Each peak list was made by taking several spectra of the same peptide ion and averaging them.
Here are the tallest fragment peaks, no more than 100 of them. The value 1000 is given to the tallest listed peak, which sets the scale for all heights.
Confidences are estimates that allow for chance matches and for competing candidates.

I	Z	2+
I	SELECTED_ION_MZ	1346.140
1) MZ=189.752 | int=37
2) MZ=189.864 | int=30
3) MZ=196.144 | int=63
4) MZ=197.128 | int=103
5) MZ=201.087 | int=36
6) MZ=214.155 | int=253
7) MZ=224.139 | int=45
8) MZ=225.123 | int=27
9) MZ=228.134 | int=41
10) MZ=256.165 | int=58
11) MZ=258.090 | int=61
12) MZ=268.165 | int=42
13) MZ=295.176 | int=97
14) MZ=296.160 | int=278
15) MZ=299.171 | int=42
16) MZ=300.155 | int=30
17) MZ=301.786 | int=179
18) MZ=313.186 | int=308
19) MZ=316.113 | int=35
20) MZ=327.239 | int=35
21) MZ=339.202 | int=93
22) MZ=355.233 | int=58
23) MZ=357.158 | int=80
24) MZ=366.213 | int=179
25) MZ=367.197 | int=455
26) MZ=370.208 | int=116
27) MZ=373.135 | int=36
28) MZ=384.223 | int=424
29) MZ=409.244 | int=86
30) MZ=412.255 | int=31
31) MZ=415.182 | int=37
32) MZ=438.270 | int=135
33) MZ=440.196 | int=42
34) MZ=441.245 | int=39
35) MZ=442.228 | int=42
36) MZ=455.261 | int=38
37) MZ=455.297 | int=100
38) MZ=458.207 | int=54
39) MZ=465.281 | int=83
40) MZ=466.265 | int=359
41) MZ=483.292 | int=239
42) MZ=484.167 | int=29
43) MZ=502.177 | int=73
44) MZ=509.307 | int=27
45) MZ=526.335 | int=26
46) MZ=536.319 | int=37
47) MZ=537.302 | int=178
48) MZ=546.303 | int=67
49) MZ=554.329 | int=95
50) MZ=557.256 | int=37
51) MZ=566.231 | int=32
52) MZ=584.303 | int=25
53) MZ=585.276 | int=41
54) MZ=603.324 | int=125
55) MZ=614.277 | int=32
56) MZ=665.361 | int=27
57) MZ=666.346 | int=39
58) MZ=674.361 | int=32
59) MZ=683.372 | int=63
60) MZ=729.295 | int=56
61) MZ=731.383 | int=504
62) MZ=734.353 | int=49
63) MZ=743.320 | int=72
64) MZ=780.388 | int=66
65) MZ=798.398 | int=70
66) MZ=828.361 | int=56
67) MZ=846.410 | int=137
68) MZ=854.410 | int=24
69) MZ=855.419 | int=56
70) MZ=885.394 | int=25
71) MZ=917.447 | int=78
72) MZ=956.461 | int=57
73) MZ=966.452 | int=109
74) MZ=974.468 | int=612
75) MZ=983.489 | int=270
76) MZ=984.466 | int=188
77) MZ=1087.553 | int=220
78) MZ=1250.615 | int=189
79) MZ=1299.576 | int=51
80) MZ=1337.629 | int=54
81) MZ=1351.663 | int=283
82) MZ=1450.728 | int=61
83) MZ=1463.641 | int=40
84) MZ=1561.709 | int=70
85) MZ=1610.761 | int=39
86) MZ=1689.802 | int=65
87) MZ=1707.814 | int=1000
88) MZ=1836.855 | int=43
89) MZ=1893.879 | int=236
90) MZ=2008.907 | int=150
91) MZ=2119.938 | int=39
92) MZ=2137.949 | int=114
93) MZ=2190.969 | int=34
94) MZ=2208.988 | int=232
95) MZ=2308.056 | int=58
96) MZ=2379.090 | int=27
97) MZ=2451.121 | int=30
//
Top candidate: QIAAVAEDGEPC[+57.0215]VTYIGADGAGHYVK
Estimated probability: 99%
Next best: none close
Modifications: carbamidomethylation on C12
Calculated mass: 2690.2646 Da
Share of listed intensity explained: 81%
Bond coverage: 21 of 25
Residues the ladder does not order: Q1-A3, Y24-K26
Identified fragments: 201.087 -> internal-AE; 214.155 -> a2; 224.139 -> b2-H2O; 225.123 -> b2-NH3; 256.165 -> internal-IAA; 258.090 -> internal-PC[+57.0215]; 295.176 -> b3-H2O; 296.160 -> b3-NH3; 300.155 -> internal-VAE; 313.186 -> b3; 316.113 -> internal-AED; 355.233 -> internal-IAAV; 357.158 -> internal-PC[+57.0215]V; 366.213 -> b4-H2O; 367.197 -> b4-NH3; 373.135 -> internal-AEDG; 384.223 -> b4; 409.244 -> y3; 415.182 -> internal-VAED; 455.297 -> a5; 458.207 -> internal-PC[+57.0215]VT; 465.281 -> b5-H2O; 466.265 -> b5-NH3; 483.292 -> b5; 526.335 -> a6; 536.319 -> b6-H2O; 537.302 -> b6-NH3; 546.303 -> y4; 554.329 -> b6; 603.324 -> y5; 665.361 -> b7-H2O; 666.346 -> b7-NH3; 674.361 -> y6; 683.372 -> b7; 731.383 -> y7; 734.353 -> internal-PC[+57.0215]VTYI; 780.388 -> b8-H2O; 798.398 -> b8; 846.410 -> y8; 854.410 -> y16++; 855.419 -> b9; 917.447 -> y9; 956.461 -> y10-H2O; 966.452 -> b10-H2O; 974.468 -> y10; 984.466 -> b10; 1087.553 -> y11; 1250.615 -> y12; 1337.629 -> parent-NH3++; 1351.663 -> y13; 1450.728 -> y14; 1610.761 -> y15; 1689.802 -> y16-H2O; 1707.814 -> y16; 1836.855 -> y17; 1893.879 -> y18; 2008.907 -> y19; 2119.938 -> y20-H2O; 2137.949 -> y20; 2190.969 -> y21-H2O; 2208.988 -> y21; 2308.056 -> y22; 2379.090 -> y23

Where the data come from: Sample organism: Escherichia coli. Fragmentation technique: HCD.